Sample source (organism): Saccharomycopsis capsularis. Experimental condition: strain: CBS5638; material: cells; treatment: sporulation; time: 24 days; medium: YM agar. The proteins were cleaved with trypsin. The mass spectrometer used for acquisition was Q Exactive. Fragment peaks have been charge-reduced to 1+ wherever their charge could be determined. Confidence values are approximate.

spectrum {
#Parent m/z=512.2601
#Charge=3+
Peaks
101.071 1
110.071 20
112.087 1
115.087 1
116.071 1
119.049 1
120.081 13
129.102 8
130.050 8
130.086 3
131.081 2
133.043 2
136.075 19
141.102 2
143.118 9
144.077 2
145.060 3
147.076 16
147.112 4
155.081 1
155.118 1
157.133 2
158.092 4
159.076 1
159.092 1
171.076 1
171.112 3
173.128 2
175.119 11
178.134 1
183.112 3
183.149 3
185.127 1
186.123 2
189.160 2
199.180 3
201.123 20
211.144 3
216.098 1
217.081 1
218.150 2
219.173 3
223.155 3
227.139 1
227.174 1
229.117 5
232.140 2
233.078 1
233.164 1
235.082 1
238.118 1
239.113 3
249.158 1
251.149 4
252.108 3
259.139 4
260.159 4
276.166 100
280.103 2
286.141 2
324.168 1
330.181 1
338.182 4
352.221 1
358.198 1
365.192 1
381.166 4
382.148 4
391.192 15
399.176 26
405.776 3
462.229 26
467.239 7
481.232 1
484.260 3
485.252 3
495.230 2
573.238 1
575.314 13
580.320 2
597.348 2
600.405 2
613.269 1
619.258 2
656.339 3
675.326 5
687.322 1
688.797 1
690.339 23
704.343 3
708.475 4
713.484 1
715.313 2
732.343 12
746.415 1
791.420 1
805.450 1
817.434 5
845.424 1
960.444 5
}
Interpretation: FNHIYGIDLADTR
Reliability: 0.99
Modifications: none; Elemental formula: C69H103N19O21; Monoisotopic mass: 1533.7576 Da; Precursor error: +0.6 ppm; Share of listed intensity explained: 70%; Bond coverage: 9 of 12; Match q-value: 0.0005; From protein: Amidophosphoribosyltransferase (DASC09_045760, A0AAV5QRS5)
Annotation: y(2) = 276.166, y(4) = 462.229, b(3) = 399.176, y(6) = 690.339, int. ID-CO = 201.123, immonium H = 110.071, immonium Y = 136.075, y(3) = 391.192, immonium F = 120.081, y(5) = 575.314, b(6) = 732.343, y(1) = 175.119, int. GI-CO = 143.118, a(7) = 817.434, b(8) = 960.444, int. ID = 229.117, b(5) = 675.326, y(1)-NH3 = 158.092, b(3)-H2O = 381.166, b(3)-NH3 = 382.148, y(2)-NH3 = 259.139, int. HI = 251.149, int. GI = 171.112, int. NH = 252.108, int. HI-CO = 223.155, int. GID = 286.141, int. LA-CO = 157.133, b(6)-NH3 = 715.313, b(4)-NH3 = 495.230, int. LA = 185.127, int. NHI = 365.192, b(7) = 845.424, int. DT = 217.081, immonium R-NH3 = 112.087